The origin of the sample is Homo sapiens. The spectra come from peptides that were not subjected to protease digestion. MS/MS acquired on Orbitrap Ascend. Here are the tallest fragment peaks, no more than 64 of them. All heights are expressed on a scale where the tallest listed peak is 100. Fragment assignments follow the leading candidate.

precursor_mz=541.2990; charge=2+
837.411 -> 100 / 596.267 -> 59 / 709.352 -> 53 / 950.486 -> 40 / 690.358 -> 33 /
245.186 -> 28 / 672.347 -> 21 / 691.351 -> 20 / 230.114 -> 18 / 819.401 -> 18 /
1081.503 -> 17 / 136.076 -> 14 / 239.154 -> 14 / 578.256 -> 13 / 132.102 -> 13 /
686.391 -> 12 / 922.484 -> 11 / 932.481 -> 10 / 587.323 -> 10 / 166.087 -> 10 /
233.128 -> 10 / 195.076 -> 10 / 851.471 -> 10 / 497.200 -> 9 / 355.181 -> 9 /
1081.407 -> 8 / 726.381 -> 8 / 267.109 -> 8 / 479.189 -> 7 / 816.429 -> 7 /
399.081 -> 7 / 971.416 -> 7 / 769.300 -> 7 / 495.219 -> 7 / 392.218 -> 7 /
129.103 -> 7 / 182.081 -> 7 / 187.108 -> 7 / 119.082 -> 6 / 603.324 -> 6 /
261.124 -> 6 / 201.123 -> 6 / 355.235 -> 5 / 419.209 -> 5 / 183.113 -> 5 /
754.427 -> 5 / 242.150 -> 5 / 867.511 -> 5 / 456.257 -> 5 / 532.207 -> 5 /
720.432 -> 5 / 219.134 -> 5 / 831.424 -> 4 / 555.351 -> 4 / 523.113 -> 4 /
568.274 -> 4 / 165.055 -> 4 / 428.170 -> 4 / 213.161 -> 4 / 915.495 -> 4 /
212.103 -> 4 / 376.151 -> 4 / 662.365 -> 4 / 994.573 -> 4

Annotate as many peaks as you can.
132.102: y1 +L, 245.186: y2 +L, 267.109: b2 +EH, 497.200: b4 +TE, 596.267: b5 +V, 709.352: b6 +L, 355.181: b6^2, 837.411: b7 +Q, 419.209: b7^2, 950.486: b8 +L, 355.235: y3-H2O, 479.189: b4-H2O, 578.256: b5-H2O, 819.401: b7-H2O, 932.481: b8-H2O, 568.274: a5, 213.161: internal-VL, 242.150: internal-LQ

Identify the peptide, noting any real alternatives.
EHTEVLQLL (99%)

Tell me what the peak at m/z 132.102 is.
mz=132.102; ion=y1; description=the last residue (L), charge 1+